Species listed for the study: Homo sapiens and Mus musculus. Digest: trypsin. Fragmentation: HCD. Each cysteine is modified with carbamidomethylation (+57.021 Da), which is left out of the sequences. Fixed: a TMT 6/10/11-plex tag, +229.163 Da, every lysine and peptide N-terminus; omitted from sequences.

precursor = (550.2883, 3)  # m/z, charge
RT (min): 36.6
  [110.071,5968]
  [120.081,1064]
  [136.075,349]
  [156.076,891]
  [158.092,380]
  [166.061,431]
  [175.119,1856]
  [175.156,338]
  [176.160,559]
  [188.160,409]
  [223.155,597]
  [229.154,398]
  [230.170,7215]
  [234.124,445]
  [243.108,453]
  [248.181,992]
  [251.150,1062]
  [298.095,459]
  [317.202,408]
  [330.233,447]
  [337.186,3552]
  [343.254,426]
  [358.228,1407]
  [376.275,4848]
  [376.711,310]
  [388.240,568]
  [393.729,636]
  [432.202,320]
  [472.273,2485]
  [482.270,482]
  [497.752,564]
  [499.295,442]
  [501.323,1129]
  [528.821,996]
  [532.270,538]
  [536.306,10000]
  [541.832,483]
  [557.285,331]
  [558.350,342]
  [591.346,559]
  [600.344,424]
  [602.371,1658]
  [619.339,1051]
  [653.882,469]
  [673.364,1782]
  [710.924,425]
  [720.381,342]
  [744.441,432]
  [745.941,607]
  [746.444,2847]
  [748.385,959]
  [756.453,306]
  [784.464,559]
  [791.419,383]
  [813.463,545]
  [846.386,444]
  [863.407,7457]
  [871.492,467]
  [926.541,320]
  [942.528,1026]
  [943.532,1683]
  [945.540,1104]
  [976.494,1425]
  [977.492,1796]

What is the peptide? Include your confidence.
QNFEDLHCK 0.99

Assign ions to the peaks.
536.306 y2+, 863.407 b5+, 230.170 intact tag, 110.071 imm H, 376.275 y1+, 337.186 y3++, 472.273 b2+, 673.364 y3+, 976.494 b6+, 358.228 b1+, 120.081 imm F, 251.150 internal-LH, 619.339 b3+, 748.385 b4+, 393.729 y4++, 223.155 internal-LH-CO, 591.346 a3+, 298.095 internal-HC, 330.233 a1+, 846.386 b5-NH3+, 557.285 b7++
Looks chimeric with: SAITPGGLR, charge 2, m/z 550.83; its peaks: 175.119 y1+, 388.240 b2+, 499.295 y5+, 501.323 b3+, 600.344 y6+, 602.371 b4+, 784.464 y8+, 813.463 b7+